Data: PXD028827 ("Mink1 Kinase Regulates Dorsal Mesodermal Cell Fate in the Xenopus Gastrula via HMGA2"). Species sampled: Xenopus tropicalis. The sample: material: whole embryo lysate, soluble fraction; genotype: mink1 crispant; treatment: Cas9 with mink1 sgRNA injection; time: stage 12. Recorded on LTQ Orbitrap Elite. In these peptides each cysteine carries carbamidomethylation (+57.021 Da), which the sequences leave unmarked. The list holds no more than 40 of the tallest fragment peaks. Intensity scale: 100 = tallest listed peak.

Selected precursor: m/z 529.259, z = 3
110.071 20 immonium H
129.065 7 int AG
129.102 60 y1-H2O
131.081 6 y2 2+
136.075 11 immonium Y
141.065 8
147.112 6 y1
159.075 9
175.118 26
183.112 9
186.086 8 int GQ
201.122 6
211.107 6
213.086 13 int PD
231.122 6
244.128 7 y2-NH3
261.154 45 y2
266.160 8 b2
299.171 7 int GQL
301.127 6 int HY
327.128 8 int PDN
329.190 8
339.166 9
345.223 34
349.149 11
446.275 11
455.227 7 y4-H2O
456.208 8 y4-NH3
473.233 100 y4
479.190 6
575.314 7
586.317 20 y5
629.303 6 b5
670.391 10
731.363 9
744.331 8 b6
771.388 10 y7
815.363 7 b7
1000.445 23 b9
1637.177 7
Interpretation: KHYEAN[Deamidated]AGQLPDNK [0.99]
Formula: C68H104N20O24
Theoretical neutral mass: 1584.7532 Da
Share of listed intensity explained: 69%
Bond coverage: 8 of 13
Measured neutral mass: 1584.755 Da